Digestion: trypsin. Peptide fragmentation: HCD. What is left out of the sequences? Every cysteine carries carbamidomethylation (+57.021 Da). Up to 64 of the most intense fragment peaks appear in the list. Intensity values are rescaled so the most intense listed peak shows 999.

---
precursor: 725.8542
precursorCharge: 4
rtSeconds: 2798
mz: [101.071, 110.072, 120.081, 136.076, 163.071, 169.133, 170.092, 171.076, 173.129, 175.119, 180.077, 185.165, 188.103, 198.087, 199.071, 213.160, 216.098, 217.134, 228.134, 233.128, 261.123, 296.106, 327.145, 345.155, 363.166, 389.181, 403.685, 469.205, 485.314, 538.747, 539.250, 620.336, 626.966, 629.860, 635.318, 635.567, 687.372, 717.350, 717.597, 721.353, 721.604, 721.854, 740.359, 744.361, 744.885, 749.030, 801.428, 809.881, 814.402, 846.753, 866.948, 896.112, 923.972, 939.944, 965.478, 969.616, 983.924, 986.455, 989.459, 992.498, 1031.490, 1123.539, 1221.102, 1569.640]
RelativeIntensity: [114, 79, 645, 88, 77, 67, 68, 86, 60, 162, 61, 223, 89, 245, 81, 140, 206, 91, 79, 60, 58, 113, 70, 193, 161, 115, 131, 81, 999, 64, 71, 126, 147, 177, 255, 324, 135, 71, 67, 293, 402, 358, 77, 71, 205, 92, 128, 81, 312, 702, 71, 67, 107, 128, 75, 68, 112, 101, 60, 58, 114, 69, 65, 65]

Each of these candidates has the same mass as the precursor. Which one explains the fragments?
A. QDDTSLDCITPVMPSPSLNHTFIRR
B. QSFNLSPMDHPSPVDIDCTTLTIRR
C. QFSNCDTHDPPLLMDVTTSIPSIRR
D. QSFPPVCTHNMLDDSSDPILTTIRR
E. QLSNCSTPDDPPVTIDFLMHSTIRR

D; QSFPPVCTHNMLDDSSDPILTTIRR. Tally of matched b and y ions: 2 for A, 4 for B, 3 for C, 16 for D and 1 for E.

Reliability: 99%
Annotation:
m/z 101.071: a1
m/z 110.072: H immonium
m/z 120.081: F immonium
m/z 175.119: y1
m/z 188.103: a2
m/z 198.087: b2-H2O
m/z 199.071: b2-NH3
m/z 216.098: b2
m/z 345.155: b3-H2O
m/z 363.166: b3
m/z 485.314: y8^2
m/z 629.860: y11^2
m/z 635.318: y22^4
m/z 635.567: y22^4 isotope
m/z 687.372: y12^2
m/z 721.353: precursor-H2O^4
m/z 721.604: precursor-NH3^4
m/z 721.854: precursor-NH3^4 isotope
m/z 744.885: y13^2
m/z 749.030: y19^3
m/z 801.428: y14^2
m/z 814.402: y21^3
m/z 846.753: y22^3
m/z 866.948: y15^2
m/z 923.972: y16^2
m/z 969.616: y8
m/z 992.498: y17^2
m/z 1221.102: y21^2